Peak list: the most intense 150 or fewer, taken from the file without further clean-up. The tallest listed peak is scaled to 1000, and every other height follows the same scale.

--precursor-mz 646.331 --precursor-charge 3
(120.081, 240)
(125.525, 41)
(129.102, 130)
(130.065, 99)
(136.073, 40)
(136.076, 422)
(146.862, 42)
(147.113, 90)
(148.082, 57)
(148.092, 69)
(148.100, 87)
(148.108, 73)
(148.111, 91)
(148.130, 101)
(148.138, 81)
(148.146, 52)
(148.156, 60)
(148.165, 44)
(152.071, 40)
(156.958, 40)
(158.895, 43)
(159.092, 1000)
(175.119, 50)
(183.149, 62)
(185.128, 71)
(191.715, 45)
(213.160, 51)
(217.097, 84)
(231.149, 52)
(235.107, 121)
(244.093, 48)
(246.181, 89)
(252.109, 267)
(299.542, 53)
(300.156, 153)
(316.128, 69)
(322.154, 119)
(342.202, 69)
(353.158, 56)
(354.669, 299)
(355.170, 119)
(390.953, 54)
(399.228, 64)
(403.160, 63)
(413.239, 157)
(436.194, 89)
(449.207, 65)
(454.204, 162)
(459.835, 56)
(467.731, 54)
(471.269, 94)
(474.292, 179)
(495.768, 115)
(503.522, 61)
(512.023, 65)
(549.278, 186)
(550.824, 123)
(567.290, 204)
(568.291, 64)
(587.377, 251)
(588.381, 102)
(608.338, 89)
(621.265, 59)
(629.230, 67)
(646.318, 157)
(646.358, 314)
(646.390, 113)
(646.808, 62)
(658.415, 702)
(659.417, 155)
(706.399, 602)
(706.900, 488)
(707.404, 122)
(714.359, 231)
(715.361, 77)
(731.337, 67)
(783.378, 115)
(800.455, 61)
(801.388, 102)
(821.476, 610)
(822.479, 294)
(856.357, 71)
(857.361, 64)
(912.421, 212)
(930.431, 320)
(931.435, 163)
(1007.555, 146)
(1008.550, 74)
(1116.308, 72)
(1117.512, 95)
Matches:
1. NHTTIFSEWYALDLVK (confidence 0.99)
Explained intensity: 60%; Bond coverage: 13 of 15; From protein: Succinate dehydrogenase flavoprotein subunit (sdhA, P0AC43); Residues: 156-171; Measured neutral mass: 1935.971 Da
Identified fragments: 147.113 (y1), 246.181 (y2), 474.292 (y4), 587.377 (y5), 658.415 (y6), 821.476 (y7), 1007.555 (y8), 252.109 (b2), 353.158 (b3), 454.204 (b4), 567.290 (b5), 714.359 (b6), 801.388 (b7), 930.431 (b8), 129.102 (y1-H2O), 495.768 (y8-NH3^2), 436.194 (b4-H2O), 549.278 (b5-H2O), 783.378 (b7-H2O), 912.421 (b8-H2O), 185.128 (int(AL)), 213.160 (int(LV)), 217.097 (int(FS-H2O)), 235.107 (int(FS)), 300.156 (int(ALD)), 316.128 (int(EW)), 342.202 (int(LDL)), 403.160 (int(SEW)), 413.239 (int(ALDL)), 120.081 (immonium F), 136.076 (immonium Y), 159.092 (immonium W), 568.291 (b5 isotope), 588.381 (y5 isotope), 659.417 (y6 isotope), 715.361 (b6 isotope), 822.479 (y7 isotope), 931.435 (b8 isotope), 1008.550 (y8 isotope)

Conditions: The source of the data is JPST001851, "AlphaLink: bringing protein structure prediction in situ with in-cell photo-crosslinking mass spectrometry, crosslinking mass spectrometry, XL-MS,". Sample species: Escherichia coli. Digestion enzyme: trypsin. The data come from Orbitrap Fusion Lumos.